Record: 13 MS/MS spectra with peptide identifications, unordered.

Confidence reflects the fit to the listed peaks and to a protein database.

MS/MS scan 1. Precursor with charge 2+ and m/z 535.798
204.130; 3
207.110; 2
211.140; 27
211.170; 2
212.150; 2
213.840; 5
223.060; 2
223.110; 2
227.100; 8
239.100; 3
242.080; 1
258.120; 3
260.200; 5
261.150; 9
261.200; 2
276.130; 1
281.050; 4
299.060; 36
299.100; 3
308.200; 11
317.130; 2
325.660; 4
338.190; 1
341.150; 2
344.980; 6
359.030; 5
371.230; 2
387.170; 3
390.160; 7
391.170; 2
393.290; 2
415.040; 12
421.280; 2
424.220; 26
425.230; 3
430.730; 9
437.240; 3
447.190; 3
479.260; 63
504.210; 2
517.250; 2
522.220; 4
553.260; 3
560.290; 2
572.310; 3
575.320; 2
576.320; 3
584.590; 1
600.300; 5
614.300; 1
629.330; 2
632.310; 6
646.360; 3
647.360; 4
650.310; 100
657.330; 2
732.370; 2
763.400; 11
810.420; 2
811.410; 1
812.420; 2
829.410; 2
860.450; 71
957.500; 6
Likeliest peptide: LPPLPEYGGK
How sure: confident, 99%
Other contenders: -
Calculated mass: 1069.5808 Da | Bonds covered: 6 of 9 | Cleavage: one end was not made by the enzyme
Matched peaks: 211.140 [b2], 227.100 [internal-PE], 308.200 [b3], 325.660 [y6++], 421.280 [b4], 424.220 [y4], 430.730 [y8++], 437.240 [internal-PLPE], 447.190 [internal-PEYG], 479.260 [y9++], 504.210 [internal-PEYGG], 553.260 [y5], 600.300 [internal-PLPEY], 632.310 [y6-H2O], 650.310 [y6], 763.400 [y7], 860.450 [y8], 957.500 [y9]

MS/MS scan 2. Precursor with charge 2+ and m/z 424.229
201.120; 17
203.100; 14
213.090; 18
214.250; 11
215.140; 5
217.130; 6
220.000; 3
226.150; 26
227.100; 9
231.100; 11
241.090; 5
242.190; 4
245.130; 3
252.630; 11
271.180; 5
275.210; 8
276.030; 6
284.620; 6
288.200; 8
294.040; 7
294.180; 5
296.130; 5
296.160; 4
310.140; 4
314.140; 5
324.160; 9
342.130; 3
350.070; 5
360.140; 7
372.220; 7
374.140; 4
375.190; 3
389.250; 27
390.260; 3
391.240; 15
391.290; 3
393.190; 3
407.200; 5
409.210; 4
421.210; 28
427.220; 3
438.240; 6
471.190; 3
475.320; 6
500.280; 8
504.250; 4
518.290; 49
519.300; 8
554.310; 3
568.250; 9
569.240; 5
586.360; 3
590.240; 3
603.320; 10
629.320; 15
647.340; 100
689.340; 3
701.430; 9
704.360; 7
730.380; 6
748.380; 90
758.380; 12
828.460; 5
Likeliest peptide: VTEETLR
How sure: confident, 99%
Other contenders: -
Calculated mass: 846.4447 Da | Bonds covered: 5 of 6 | Cleavage: one end was not made by the enzyme
Matched peaks: 201.120 [b2], 215.140 [internal-TL], 271.180 [y2-NH3], 288.200 [y2], 342.130 [internal-TEE-H2O], 360.140 [internal-TEE], 372.220 [y3-NH3], 389.250 [y3], 500.280 [y4-H2O], 518.290 [y4], 629.320 [y5-H2O], 647.340 [y5], 730.380 [y6-H2O], 748.380 [y6]

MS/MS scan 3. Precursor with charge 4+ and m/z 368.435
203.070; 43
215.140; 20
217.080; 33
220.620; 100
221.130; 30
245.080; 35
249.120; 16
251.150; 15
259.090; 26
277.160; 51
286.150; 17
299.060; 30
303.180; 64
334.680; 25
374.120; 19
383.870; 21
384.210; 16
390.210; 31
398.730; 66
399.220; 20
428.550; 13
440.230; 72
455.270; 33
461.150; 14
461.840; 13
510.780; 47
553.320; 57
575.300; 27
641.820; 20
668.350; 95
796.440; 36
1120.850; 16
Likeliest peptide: TSDEEIKDLHQR
How sure: confident, 99%
Other contenders: -
Calculated mass: 1469.7110 Da | Bonds covered: 7 of 11 | Cleavage: one end was not made by the enzyme
Matched peaks: 220.620 [y3++], 251.150 [internal-LH], 259.090 [internal-EE], 277.160 [y4++], 286.150 [y2-NH3], 303.180 [y2], 334.680 [y5++], 374.120 [internal-DEE], 390.210 [y6-NH3++], 398.730 [y6++], 440.230 [y3], 455.270 [y7++], 461.150 [internal-SDEE], 510.780 [y8-H2O++], 553.320 [y4], 575.300 [y9-H2O++], 641.820 [y10++], 668.350 [y5], 796.440 [y6]

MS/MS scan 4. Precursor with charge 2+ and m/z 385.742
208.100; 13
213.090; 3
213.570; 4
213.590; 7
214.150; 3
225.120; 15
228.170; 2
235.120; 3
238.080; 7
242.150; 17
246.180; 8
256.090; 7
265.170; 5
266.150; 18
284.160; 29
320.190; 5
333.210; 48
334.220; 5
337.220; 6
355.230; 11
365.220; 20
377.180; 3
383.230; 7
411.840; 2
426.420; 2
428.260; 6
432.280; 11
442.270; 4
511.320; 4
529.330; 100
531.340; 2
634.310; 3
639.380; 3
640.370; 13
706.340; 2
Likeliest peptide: IQPVSVK
How sure: confident, 98%
Other contenders: -
Calculated mass: 769.4698 Da | Bonds covered: 4 of 6 | Cleavage: one end was not made by the enzyme
Matched peaks: 225.120 [b2-NH3], 228.170 [y2-H2O], 242.150 [b2], 246.180 [y2], 265.170 [y5++], 266.150 [internal-PVS-H2O], 284.160 [internal-PVS], 320.190 [y6-H2O++], 333.210 [y3], 383.230 [internal-PVSV], 432.280 [y4], 511.320 [y5-H2O], 529.330 [y5], 639.380 [y6-H2O], 640.370 [y6-NH3]

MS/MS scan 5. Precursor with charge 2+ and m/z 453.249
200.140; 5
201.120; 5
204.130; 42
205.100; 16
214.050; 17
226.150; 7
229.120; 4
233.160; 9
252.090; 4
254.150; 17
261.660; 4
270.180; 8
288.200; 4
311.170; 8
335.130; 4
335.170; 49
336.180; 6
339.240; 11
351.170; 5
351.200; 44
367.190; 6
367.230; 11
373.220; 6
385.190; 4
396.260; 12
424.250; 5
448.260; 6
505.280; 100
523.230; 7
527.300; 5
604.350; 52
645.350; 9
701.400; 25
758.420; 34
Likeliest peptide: FGPVGIMGK
How sure: confident, 99%
Other contenders: -
Calculated mass: 904.4841 Da | Bonds covered: 6 of 8 | Cleavage: one end was not made by the enzyme
Matched peaks: 205.100 [b2], 254.150 [internal-GPV], 270.180 [internal-VGI], 311.170 [internal-GPVG], 335.170 [y3], 351.200 [y7++], 448.260 [y4], 505.280 [y5], 604.350 [y6], 701.400 [y7], 758.420 [y8]

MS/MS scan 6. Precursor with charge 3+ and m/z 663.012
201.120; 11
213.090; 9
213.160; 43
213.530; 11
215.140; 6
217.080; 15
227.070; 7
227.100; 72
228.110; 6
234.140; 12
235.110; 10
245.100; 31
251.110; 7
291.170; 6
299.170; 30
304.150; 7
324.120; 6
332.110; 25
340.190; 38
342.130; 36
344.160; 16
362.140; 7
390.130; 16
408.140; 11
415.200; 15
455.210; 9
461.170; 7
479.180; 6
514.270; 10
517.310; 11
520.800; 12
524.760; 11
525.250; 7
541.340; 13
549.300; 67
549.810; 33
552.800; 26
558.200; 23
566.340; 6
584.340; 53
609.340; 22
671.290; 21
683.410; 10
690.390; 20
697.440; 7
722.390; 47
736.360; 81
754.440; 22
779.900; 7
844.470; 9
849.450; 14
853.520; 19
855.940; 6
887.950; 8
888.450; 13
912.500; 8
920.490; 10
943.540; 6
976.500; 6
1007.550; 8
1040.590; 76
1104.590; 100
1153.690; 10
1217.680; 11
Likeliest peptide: IVSEDPELPYM[+15.9949]RPPLSK
How sure: confident, 98%
Other contenders: -
Calculated mass: 1986.0132 Da | Bonds covered: 9 of 16 | Cleavage: one end was not made by the enzyme
Matched peaks: 213.160 [b2], 324.120 [internal-EDP-H2O], 332.110 [internal-SED], 340.190 [internal-PEL], 342.130 [internal-EDP], 520.800 [y9-CH4SO++], 541.340 [y5], 552.800 [y9++], 609.340 [y10++], 690.390 [y12-CH4SO++], 697.440 [y6], 722.390 [y12++], 779.900 [y13++], 844.470 [y7], 855.940 [y15-CH4SO++], 887.950 [y15++], 888.450 [y15++ 13C], 943.540 [y8-CH4SO], 1007.550 [y8], 1040.590 [y9-CH4SO], 1104.590 [y9], 1217.680 [y10]

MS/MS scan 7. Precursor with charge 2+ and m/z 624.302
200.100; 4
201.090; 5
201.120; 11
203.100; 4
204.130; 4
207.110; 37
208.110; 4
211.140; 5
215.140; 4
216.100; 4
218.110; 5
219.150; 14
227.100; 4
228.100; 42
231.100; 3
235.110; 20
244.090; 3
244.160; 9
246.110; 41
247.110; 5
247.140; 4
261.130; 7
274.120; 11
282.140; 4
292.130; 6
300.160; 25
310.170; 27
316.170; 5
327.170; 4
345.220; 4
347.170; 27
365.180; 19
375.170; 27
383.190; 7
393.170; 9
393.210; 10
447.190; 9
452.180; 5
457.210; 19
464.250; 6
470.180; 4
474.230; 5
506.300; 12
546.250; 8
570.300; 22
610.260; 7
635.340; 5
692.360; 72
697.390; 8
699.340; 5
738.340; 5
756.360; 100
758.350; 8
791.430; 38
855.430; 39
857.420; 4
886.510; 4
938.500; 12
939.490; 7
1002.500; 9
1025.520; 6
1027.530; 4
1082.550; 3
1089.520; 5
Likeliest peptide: TGSFVGELM[+15.9949]YK
How sure: confident, 99%
Other contenders: -
Calculated mass: 1246.5904 Da | Bonds covered: 8 of 10 | Cleavage: one end was not made by the enzyme
Matched peaks: 218.110 [a3], 228.100 [b3-H2O], 235.110 [internal-SF], 246.110 [b3], 274.120 [internal-GSF-H2O], 292.130 [internal-GSF], 310.170 [y2], 365.180 [a4], 375.170 [b4-H2O], 393.170 [b4], 447.190 [internal-GELM[+15.9949]], 457.210 [y3], 474.230 [b5-H2O], 506.300 [y4-CH4SO], 570.300 [y4], 635.340 [y5-CH4SO], 692.360 [y6-CH4SO], 699.340 [y5], 738.340 [y6-H2O], 756.360 [y6], 791.430 [y7-CH4SO], 855.430 [y7], 938.500 [y8-CH4SO], 1002.500 [y8], 1082.550 [y10-CH4SO], 1089.520 [y9]

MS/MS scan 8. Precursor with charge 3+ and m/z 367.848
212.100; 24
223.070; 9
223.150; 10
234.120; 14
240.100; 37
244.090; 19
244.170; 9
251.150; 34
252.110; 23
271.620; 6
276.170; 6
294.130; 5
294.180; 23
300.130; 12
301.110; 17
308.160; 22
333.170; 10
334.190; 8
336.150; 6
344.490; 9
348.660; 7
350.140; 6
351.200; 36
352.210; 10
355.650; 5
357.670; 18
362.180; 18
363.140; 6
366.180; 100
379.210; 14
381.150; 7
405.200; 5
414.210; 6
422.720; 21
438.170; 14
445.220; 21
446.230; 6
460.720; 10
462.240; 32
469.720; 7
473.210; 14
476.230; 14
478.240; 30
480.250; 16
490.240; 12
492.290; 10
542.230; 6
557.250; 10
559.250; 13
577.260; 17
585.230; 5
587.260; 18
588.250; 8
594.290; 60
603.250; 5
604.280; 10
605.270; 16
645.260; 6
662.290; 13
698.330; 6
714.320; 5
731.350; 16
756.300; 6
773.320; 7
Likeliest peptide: EQLHNEGFK
How sure: confident, 99%
Other contenders: -
Calculated mass: 1100.5251 Da | Bonds covered: 6 of 8 | Cleavage: one end was not made by the enzyme
Matched peaks: 240.100 [b2-H2O], 251.150 [internal-LH], 252.110 [internal-HN], 276.170 [y2-H2O], 294.180 [y2], 351.200 [y3], 357.670 [y6-NH3++], 362.180 [precursor-NH3+++], 363.140 [internal-HNE-H2O], 366.180 [y6++], 379.210 [internal-QLH], 381.150 [internal-HNE], 414.210 [y7-NH3++], 422.720 [y7++], 462.240 [y4-H2O], 478.240 [y8-NH3++], 480.250 [y4], 490.240 [b4-H2O], 577.260 [y5-NH3], 594.290 [y5], 604.280 [b5-H2O], 605.270 [b5-NH3], 714.320 [y6-NH3], 731.350 [y6]

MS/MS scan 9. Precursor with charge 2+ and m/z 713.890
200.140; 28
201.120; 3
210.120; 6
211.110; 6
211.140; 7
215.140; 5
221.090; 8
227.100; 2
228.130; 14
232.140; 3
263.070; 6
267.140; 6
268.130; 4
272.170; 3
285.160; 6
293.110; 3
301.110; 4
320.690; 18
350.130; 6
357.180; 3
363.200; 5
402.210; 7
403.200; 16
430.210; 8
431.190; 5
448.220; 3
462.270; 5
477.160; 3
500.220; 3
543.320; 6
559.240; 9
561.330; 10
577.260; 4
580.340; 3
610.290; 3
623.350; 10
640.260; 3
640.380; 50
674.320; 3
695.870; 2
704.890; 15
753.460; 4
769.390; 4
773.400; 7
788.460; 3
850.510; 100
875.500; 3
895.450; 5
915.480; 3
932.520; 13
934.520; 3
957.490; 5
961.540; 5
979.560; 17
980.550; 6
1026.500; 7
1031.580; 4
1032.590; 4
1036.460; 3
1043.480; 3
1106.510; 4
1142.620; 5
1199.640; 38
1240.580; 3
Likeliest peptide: QVGYEPLPPTIGR
How sure: confident, 99%
Other contenders: -
Calculated mass: 1425.7616 Da | Bonds covered: 8 of 12 | Cleavage: one end was not made by the enzyme
Matched peaks: 200.140 [a2], 210.120 [b2-H2O], 211.110 [b2-NH3], 215.140 [internal-TI], 221.090 [internal-GY], 227.100 [internal-EP], 228.130 [b2], 232.140 [y2], 267.140 [b3-H2O], 268.130 [b3-NH3], 285.160 [b3], 293.110 [internal-YE], 320.690 [y6++], 430.210 [b4-H2O], 431.190 [b4-NH3], 448.220 [b4], 543.320 [y5], 559.240 [b5-H2O], 577.260 [b5], 623.350 [y6-NH3], 640.380 [y6], 674.320 [b6], 704.890 [precursor-H2O++], 753.460 [y7], 769.390 [b7-H2O], 850.510 [y8], 961.540 [y9-H2O], 979.560 [y9], 1142.620 [y10], 1199.640 [y11]

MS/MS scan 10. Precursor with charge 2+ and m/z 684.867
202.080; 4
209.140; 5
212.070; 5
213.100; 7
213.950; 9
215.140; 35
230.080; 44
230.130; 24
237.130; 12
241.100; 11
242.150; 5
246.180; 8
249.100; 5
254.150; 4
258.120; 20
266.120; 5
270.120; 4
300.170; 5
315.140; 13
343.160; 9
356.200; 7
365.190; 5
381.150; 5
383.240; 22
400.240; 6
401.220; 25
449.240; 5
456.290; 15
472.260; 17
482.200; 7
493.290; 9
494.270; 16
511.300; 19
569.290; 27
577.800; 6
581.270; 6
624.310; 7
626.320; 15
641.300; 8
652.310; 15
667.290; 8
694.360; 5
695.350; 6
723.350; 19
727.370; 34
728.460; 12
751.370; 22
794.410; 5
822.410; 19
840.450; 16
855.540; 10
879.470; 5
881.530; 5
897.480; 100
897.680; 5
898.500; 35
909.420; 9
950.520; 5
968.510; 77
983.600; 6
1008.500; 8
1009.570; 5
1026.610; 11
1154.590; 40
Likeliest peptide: TLWAGLTDQHVK
How sure: confident, 99%
Other contenders: -
Calculated mass: 1367.7197 Da | Bonds covered: 9 of 11 | Cleavage: one end was not made by the enzyme
Matched peaks: 215.140 [b2], 242.150 [internal-AGL], 246.180 [y2], 300.170 [internal-LW], 365.190 [internal-QHV], 381.150 [internal-DQH], 383.240 [y3], 401.220 [b3], 449.240 [y8++], 472.260 [b4], 482.200 [internal-TDQH], 493.290 [y4-H2O], 494.270 [y4-NH3], 511.300 [y4], 569.290 [y10-NH3++], 577.800 [y10++], 626.320 [y5], 727.370 [y6], 840.450 [y7], 879.470 [y8-H2O], 897.480 [y8], 950.520 [y9-H2O], 968.510 [y9], 1154.590 [y10]

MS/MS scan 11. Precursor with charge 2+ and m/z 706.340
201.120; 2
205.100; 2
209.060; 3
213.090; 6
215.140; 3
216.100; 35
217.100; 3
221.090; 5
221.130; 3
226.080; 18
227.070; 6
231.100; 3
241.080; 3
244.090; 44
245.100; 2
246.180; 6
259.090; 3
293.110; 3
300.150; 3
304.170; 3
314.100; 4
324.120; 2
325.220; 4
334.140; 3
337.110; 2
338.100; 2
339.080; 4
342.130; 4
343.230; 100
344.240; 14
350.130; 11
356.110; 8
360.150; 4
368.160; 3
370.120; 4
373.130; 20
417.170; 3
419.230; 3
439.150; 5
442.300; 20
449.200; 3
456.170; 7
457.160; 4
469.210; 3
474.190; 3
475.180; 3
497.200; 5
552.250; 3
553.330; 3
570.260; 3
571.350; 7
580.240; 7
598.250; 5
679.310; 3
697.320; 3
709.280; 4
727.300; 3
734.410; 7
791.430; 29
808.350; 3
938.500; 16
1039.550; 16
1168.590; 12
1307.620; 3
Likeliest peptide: NEETFGYEVPVK
How sure: confident, 99%
Other contenders: -
Calculated mass: 1410.6667 Da | Bonds covered: 9 of 11 | Cleavage: one end was not made by the enzyme
Matched peaks: 216.100 [a2], 221.090 [internal-GY], 226.080 [b2-H2O], 227.070 [b2-NH3], 231.100 [internal-ET], 244.090 [b2], 246.180 [y2], 343.230 [y3], 356.110 [b3-NH3], 368.160 [internal-FGY], 373.130 [b3], 442.300 [y4], 449.200 [internal-GYEV], 456.170 [b4-H2O], 457.160 [b4-NH3], 469.210 [internal-TFGY], 474.190 [b4], 497.200 [internal-FGYE], 553.330 [y5-H2O], 571.350 [y5], 734.410 [y6], 791.430 [y7], 938.500 [y8], 1039.550 [y9], 1168.590 [y10]

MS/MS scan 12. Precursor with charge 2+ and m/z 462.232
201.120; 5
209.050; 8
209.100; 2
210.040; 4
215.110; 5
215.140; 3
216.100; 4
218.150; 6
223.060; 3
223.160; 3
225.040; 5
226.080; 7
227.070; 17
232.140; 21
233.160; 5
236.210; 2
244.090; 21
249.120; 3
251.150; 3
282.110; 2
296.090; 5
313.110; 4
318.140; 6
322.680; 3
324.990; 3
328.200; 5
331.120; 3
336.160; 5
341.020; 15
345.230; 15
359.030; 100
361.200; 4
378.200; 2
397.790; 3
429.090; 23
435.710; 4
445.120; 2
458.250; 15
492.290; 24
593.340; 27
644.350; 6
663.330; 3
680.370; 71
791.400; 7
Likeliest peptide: DQSTFIGR
How sure: fairly confident, 90%
Other contenders: DQSTFLGR (doubtful, 10%)
These differ only by I and L, which have the same mass.
Calculated mass: 922.4508 Da | Bonds covered: 5 of 7 | Cleavage: one end was not made by the enzyme
Matched peaks (first sequence): 215.110 [y2-NH3], 216.100 [a2], 226.080 [b2-H2O], 227.070 [b2-NH3], 232.140 [y2], 244.090 [b2], 249.120 [internal-TF], 313.110 [b3-H2O], 328.200 [y3-NH3], 331.120 [b3], 345.230 [y3], 492.290 [y4], 593.340 [y5], 680.370 [y6], 791.400 [y7-NH3]

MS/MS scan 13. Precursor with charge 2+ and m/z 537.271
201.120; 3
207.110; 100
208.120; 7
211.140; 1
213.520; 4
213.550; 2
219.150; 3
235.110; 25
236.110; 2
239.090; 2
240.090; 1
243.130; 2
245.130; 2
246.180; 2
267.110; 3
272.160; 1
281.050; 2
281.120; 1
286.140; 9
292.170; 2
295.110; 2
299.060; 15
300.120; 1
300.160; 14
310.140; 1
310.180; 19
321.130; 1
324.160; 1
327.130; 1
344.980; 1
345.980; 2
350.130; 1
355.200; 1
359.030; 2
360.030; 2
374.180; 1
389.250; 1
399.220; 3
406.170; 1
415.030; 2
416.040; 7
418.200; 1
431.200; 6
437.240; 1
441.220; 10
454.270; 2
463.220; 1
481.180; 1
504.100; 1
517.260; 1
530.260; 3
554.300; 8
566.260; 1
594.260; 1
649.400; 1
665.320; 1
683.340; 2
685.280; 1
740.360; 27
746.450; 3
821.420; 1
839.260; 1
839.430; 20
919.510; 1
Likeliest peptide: SFVGELMYK
How sure: confident, 99%
Other contenders: -
Calculated mass: 1072.5263 Da | Bonds covered: 6 of 8 | Cleavage: one end was not made by the enzyme
Matched peaks: 207.110 [a2], 235.110 [b2], 245.130 [internal-LM], 286.140 [internal-VGE], 295.110 [internal-MY], 310.180 [y2], 399.220 [internal-VGEL], 441.220 [y3], 554.300 [y4], 665.320 [y5-H2O], 683.340 [y5], 740.360 [y6], 821.420 [y7-H2O], 839.430 [y7]

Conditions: The sample originates from Rattus norvegicus. The study compares the hepatotoxicity of 3-n-butylphthalide and its major metabolites in primary human and rat hepatocytes, and maps covalent protein adducts formed by the reactive metabolite 3-OH-NBP. It also tests whether glutathione or N-acetylcysteine reduces these adducts. The single deposited run appears to be a control sample from rat hepatocytes. The sample was digested using trypsin. Acquired on Q Exactive HF-X.